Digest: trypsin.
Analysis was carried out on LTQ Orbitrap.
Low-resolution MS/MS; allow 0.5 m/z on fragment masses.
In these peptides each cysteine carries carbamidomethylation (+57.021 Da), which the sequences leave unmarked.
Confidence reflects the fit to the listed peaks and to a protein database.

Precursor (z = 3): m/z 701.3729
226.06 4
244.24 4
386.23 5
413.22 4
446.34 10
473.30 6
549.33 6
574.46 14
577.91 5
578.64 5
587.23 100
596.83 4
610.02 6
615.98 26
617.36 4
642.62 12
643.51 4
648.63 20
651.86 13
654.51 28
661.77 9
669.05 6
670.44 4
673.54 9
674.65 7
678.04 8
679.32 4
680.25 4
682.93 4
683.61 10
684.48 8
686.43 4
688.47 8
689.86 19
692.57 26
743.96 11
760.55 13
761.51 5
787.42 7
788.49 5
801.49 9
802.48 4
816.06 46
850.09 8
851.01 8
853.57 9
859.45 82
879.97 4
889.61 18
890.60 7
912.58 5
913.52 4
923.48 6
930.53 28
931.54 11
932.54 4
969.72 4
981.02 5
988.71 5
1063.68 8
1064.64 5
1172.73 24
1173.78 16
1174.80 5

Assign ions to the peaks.
386.23 is b4+ | 446.34 is y4+ | 473.30 is b5+ | 574.46 is y5+ | 577.91 is y11-H2O++ | 587.23 is y11++ | 615.98 is y18+++ | 617.36 is b7+ | 642.62 is y12-H2O++ | 651.86 is y12++ | 670.44 is b8-H2O+ | 673.54 is y6+ | 678.04 is y20+++ | 688.47 is b8+ | 760.55 is y7+ | 761.51 is y7+ iso1 | 801.49 is b9+ | 802.48 is b9+ iso1 | 850.09 is y17-H2O++ | 859.45 is y17++ | 889.61 is y8+ | 890.60 is y8+ iso1 | 912.58 is b10-H2O+ | 930.53 is b10+ | 931.54 is b10+ iso1 | 988.71 is y9+ | 1172.73 is y11+ | 1173.78 is y11+ iso1

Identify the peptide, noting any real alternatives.
AADKSGSALEPSVESVKTGIR (almost certain, 99%)

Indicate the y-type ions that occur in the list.
y4, y5, y6, y7, y8, y9, y11, y12, y17, y18 and y20.